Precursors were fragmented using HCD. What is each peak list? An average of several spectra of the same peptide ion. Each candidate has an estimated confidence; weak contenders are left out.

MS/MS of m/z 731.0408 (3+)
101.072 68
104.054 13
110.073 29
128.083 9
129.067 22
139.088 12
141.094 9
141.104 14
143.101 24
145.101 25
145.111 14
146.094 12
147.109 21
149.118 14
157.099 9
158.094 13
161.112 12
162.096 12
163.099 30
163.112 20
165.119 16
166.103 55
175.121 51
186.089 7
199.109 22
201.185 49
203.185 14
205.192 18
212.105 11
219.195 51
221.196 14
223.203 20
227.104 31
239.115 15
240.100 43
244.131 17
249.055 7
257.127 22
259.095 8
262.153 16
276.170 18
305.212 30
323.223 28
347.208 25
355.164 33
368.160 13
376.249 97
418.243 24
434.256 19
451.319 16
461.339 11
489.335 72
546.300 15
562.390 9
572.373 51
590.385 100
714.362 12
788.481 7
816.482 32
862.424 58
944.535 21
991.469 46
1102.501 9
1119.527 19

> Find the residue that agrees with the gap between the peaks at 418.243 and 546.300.
The gap is 128.057, which matches glutamine (Q), residue mass 128.059.

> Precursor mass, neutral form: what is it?
By the relation M = (m/z − 1.00728) × 3, M is 2190.101 Da.

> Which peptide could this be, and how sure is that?
[iTRAQ8plex]-ALTPEQQQEMGQQAATR
Confidence: secure
Other contenders: none found

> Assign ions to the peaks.
  101.072 immonium Q
  104.054 immonium M
  158.094 y1-NH3
  175.121 y1
  186.089 GQ internal
  199.109 TP internal
  227.104 PE internal
  244.131 AAT internal
  257.127 QQ internal
  276.170 y2
  305.212 intact tag
  347.208 y3
  355.164 PEQ internal
  376.249 b1
  418.243 y4
  461.339 a2
  489.335 b2
  546.300 y5
  562.390 a3
  572.373 b3-H2O
  590.385 b3
  714.362 y7-NH3
  788.481 a5
  816.482 b5
  862.424 y8
  944.535 b6
  991.469 y9
  1102.501 y10-NH3
  1119.527 y10

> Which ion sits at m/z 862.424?
The ion at m/z 862.424 is y8, corresponding to the last 8 residues (MGQQAATR), charge 1+.

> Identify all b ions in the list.
b1, b2, b3, b5 and b6.